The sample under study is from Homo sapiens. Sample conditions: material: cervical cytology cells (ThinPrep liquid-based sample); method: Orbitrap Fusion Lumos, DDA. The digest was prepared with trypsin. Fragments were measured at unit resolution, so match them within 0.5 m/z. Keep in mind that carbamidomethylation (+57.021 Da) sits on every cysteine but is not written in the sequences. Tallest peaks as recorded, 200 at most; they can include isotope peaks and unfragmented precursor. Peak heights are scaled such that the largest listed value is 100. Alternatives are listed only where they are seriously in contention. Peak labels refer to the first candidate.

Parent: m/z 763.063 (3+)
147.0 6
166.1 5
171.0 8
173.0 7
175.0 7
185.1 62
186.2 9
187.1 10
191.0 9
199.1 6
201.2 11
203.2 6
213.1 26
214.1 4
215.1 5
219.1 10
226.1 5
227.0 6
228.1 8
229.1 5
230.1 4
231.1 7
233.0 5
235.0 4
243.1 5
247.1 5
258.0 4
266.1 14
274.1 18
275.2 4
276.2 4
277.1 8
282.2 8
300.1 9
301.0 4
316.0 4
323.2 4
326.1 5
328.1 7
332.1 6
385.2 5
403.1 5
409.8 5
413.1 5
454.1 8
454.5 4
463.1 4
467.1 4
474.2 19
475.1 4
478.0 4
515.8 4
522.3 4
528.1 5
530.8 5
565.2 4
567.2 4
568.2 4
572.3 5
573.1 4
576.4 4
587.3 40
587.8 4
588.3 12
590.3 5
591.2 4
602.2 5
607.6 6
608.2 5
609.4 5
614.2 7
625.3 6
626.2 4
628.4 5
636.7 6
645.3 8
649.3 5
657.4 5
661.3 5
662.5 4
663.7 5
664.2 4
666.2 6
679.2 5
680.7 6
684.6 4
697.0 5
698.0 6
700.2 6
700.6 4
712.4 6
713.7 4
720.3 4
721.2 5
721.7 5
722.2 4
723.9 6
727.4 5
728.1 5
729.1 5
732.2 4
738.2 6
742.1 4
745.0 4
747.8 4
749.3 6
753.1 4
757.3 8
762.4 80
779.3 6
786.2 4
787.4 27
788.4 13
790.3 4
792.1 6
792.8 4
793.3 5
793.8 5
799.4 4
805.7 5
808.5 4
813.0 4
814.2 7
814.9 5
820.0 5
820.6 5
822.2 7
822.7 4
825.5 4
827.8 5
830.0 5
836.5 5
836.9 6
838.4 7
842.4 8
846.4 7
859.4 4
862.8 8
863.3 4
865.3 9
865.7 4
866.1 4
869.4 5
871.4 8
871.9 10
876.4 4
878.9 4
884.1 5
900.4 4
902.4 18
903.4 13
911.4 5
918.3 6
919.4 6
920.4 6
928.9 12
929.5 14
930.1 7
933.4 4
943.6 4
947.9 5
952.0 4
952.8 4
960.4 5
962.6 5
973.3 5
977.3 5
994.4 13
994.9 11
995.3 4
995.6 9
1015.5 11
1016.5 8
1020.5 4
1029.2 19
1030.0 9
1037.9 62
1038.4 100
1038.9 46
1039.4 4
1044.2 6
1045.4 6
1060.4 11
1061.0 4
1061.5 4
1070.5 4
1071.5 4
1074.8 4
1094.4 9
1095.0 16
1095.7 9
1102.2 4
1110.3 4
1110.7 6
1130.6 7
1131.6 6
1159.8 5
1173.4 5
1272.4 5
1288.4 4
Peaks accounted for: 274.1 = y2; 474.2 = y4; 587.3 = y5; 787.4 = y7; 902.4 = y8; 1015.5 = y9; 1130.6 = y10; 871.9 = y15^2; 929.5 = y16^2; 994.4 = y17^2; 1038.4 = y18^2; 1095.0 = y19^2; 213.1 = b2; 300.1 = b3; 185.1 = a2; 842.4 = b15-17^2 or b15-18^2; 475.1 = y4 M+1; 788.4 = y7 M+1; 903.4 = y8 M+1; 1016.5 = y9 M+1; 1131.6 = y10 M+1
Interpretation: VLSMDNNRNLDLDSIIAEVR, 0.99
Calculated mass: 2286.1638 Da; Bond coverage: 12 of 19; Protein: Keratin, type II cytoskeletal 4 (KRT4, P19013); Species: Homo sapiens; Precursor neutral mass: 2286.167 Da